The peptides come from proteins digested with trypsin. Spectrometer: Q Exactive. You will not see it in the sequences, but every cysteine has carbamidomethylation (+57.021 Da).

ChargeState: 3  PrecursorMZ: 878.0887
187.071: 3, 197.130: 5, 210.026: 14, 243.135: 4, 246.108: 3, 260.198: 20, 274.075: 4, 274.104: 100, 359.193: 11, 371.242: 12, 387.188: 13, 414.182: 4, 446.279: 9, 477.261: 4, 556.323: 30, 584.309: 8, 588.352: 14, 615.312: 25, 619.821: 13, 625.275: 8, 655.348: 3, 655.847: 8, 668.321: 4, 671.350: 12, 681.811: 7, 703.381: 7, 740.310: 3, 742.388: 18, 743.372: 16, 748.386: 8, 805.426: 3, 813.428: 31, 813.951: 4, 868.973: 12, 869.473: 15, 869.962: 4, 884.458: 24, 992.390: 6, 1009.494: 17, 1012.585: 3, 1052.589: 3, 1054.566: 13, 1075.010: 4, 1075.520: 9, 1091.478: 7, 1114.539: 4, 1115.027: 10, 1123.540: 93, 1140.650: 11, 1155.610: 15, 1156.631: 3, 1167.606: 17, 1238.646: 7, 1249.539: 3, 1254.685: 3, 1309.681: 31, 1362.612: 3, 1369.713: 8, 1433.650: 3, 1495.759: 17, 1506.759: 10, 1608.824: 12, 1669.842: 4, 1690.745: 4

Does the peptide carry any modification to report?
No, there is none to report.

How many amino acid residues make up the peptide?
Number of residues: 25.

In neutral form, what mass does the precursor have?
2631.244 Da, the result of (m/z minus 1.00728) times 3.

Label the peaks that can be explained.
371.242	y3
556.323	y5
671.350	y6
742.388	y7
813.428	y8
884.458	y9
1054.566	y11
1155.610	y12
1254.685	y13
1369.713	y14
1506.759	y15
1669.842	y16
1009.494	y19^2+
1075.010	y20^2+
1123.540	y21^2+
274.104	b3
387.188	b4
1114.539	y21-H2O^2+
1115.027	y21-NH3^2+
246.108	a3
359.193	a4
187.071	internal-GE
197.130	internal-PV
243.135	internal-EI
414.182	internal-PMGQ
740.310	internal-PMGQYY
1075.520	y20^2+ iso1

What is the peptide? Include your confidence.
SGEIPMGQYYHDVTGLAAADGQPVR
How sure: confident
Other contenders: none

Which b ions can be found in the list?
b3 and b4.

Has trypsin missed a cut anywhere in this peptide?
No missed cleavages.

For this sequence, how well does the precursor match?
The calculated m/z equals 878.0869; accordingly, the error equals +2.1 ppm.

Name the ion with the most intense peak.
m/z 274.104 is identified as b3, representing the first 3 residues (SGE), charge 1+.